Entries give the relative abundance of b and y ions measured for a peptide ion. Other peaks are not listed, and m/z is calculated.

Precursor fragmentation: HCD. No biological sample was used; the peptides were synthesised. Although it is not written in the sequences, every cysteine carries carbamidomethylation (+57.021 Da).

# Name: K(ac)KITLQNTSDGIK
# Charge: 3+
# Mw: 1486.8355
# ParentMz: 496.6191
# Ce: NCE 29
# Peak m/z	RelativeIntensity	Ion
147.113	0.24	y_1
299.208	0.13	b_2
313.715	0.10	b_5²⁺
317.218	0.29	y_3
377.745	0.14	b_6²⁺
412.292	0.09	b_3
431.717	0.03	y_8²⁺
432.245	0.18	y_4
434.766	0.03	b_7²⁺
513.340	0.51	b_4
519.277	0.46	y_5
620.325	0.50	y_6
626.424	0.47	b_5
734.368	1.00	y_7
754.482	0.12	b_6
862.427	0.19	y_8
868.525	0.04	b_7

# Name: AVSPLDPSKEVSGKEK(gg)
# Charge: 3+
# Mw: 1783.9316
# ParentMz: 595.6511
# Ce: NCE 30
# Peak m/z	RelativeIntensity	Ion
171.113	0.32	b_2
258.145	0.12	b_3
261.156	0.09	y_1
381.211	0.01	y_6²⁺
390.198	0.04	y_2
509.780	0.04	y_8²⁺
518.293	0.04	y_3
553.296	0.02	y_9²⁺
575.315	0.09	y_4
583.309	0.02	b_6
601.822	0.49	y_10²⁺
634.330	0.01	b_13²⁺
659.336	0.28	y_11²⁺
662.347	0.26	y_5
715.878	0.16	y_12²⁺
761.415	0.09	y_6
764.404	0.59	y_13²⁺
767.393	0.02	b_8
807.920	1.00	y_14²⁺
857.455	0.02	y_15²⁺
890.458	0.07	y_7
1024.531	0.03	b_10
1202.638	0.11	y_10
1317.664	0.01	y_11

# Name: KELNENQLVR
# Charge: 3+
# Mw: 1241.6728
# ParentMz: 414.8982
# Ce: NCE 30
# Peak m/z	RelativeIntensity	Ion
175.119	0.42	y_1
258.145	0.06	b_2
274.187	1.00	y_2
307.661	0.03	b_5²⁺
364.682	0.04	b_6²⁺
371.229	0.22	b_3
387.271	0.61	y_3
428.712	0.02	b_7²⁺
485.272	0.11	b_4
515.330	0.31	y_4
614.314	0.15	b_5
629.373	0.09	y_5
728.357	0.06	b_6
856.416	0.03	b_7

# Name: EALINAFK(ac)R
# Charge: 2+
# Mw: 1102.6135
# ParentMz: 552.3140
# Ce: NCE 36
# Peak m/z	RelativeIntensity	Ion
175.119	0.13	y_1
201.087	0.44	b_2
314.171	0.18	b_3
345.224	0.08	y_2
492.293	0.20	y_3
563.330	0.29	y_4
677.373	1.00	y_5
790.457	0.43	y_6
903.541	0.11	y_7
974.578	0.02	y_8

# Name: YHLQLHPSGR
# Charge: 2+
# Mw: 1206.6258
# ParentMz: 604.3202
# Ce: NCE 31
# Peak m/z	RelativeIntensity	Ion
301.130	1.00	b_2
414.214	0.34	b_3
416.225	0.55	y_4
454.259	0.18	y_8²⁺
522.789	0.50	y_9²⁺
542.272	0.09	b_4
553.284	0.47	y_5
655.356	0.15	b_5
666.368	0.36	y_6
792.415	0.09	b_6
794.427	0.60	y_7
907.511	0.93	y_8

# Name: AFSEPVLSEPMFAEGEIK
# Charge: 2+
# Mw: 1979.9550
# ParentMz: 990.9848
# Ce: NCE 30
# Peak m/z	RelativeIntensity	Ion
147.113	0.05	y_1
219.113	0.28	b_2
260.197	0.08	y_2
306.145	0.21	b_3
389.239	0.01	y_3
435.187	0.05	b_4
446.261	0.17	y_4
511.255	0.02	y_9²⁺
532.240	0.02	b_5
575.304	0.11	y_5
631.309	0.05	b_6
646.341	0.15	y_6
773.895	0.15	y_14²⁺
793.409	0.13	y_7
924.450	0.05	y_8
1021.502	1.00	y_9
1150.545	0.21	y_10
1237.577	0.56	y_11
1350.661	0.37	y_12
1449.729	0.07	y_13
1546.782	0.36	y_14
1762.857	0.01	y_16

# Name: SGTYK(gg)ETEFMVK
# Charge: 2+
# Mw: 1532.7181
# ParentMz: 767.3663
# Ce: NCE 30
# Peak m/z	RelativeIntensity	Ion
145.061	0.05	b_2
147.113	0.40	y_1
246.108	0.28	b_3
246.181	0.34	y_2
377.222	0.26	y_3
409.172	0.05	b_4
524.290	0.27	y_4
563.284	0.24	y_8²⁺
579.259	0.02	b_9²⁺
644.816	0.57	y_9²⁺
651.310	0.21	b_5
653.333	0.20	y_5
695.340	0.20	y_10²⁺
723.850	0.06	y_11²⁺
754.380	0.48	y_6
780.352	0.10	b_6
881.400	0.06	b_7
883.423	1.00	y_7
1010.443	0.07	b_8
1125.561	0.71	y_8
1157.511	0.11	b_9
1288.624	0.25	y_9
1387.620	0.06	b_11
1389.672	0.02	y_10

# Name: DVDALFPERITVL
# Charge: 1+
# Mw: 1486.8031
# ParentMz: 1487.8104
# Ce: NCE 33
# Peak m/z	RelativeIntensity	Ion
215.103	0.01	b_2
330.130	0.05	b_3
401.167	0.14	b_4
514.251	0.11	b_5
601.403	0.21	y_5
827.499	0.11	y_7
974.567	0.05	y_8
1043.516	0.06	b_9
1087.651	0.04	y_9
1156.600	0.02	b_10
1158.688	1.00	y_10
1257.647	0.02	b_11
1273.715	0.02	y_11
1356.716	0.06	b_12
1372.783	0.23	y_12

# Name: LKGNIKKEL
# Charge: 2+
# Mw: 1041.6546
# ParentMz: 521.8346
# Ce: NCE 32
# Peak m/z	RelativeIntensity	Ion
132.102	0.06	y_1
242.186	0.29	b_2
389.239	0.21	y_3
401.245	0.05	y_7²⁺
413.251	0.10	b_4
456.287	0.30	b_8²⁺
465.293	1.00	y_8²⁺
517.334	0.18	y_4
526.335	0.09	b_5
630.419	0.06	y_5
654.430	0.06	b_6
744.461	0.04	y_6
782.525	0.08	b_7
801.483	0.86	y_7
911.567	0.03	b_8
929.578	0.16	y_8

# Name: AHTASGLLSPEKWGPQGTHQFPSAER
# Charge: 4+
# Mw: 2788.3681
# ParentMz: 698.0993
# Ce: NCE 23
# Peak m/z	RelativeIntensity	Ion
209.103	0.57	b_2
680.329	0.43	y_18³⁺
706.352	0.29	y_6
799.379	0.14	y_14²⁺
803.736	0.14	y_22³⁺
827.415	0.29	y_23³⁺
861.098	1.00	y_24³⁺

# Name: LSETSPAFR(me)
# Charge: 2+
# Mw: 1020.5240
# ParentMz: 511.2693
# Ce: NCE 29
# Peak m/z	RelativeIntensity	Ion
189.135	0.08	y_1
201.123	0.34	b_2
252.650	0.22	y_4²⁺
296.166	0.06	y_5²⁺
330.166	0.05	b_3
336.203	0.05	y_2
407.240	0.06	y_3
431.214	0.04	b_4
504.293	0.99	y_4
591.325	0.70	y_5
692.373	1.00	y_6
821.415	0.82	y_7
908.447	0.83	y_8

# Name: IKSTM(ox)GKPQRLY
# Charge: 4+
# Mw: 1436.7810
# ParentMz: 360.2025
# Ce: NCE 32
# Peak m/z	RelativeIntensity	Ion
182.081	0.04	y_1
295.165	0.01	y_2
338.692	0.20	y_5²⁺
402.740	0.03	y_6²⁺
431.251	0.04	y_7²⁺
442.240	0.06	y_11³⁺
451.266	0.06	y_3
494.268	0.02	b_9²⁺
504.768	0.05	y_8²⁺
555.292	0.07	y_9²⁺
579.325	0.08	y_4
598.808	0.14	y_10²⁺
676.378	1.00	y_5
804.473	0.03	y_6
861.494	0.10	y_7

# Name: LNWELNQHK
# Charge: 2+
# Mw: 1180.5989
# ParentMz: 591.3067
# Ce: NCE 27
# Peak m/z	RelativeIntensity	Ion
147.113	0.14	y_1
228.134	0.64	b_2
284.172	0.14	y_2
412.230	0.07	y_3
414.214	0.14	b_3
477.743	0.85	y_7²⁺
526.273	0.41	y_4
534.765	0.80	y_8²⁺
543.256	0.12	b_4
639.357	0.49	y_5
656.340	0.03	b_5
768.400	0.61	y_6
898.442	0.02	b_7
954.479	1.00	y_7
1035.501	0.04	b_8
1068.522	0.12	y_8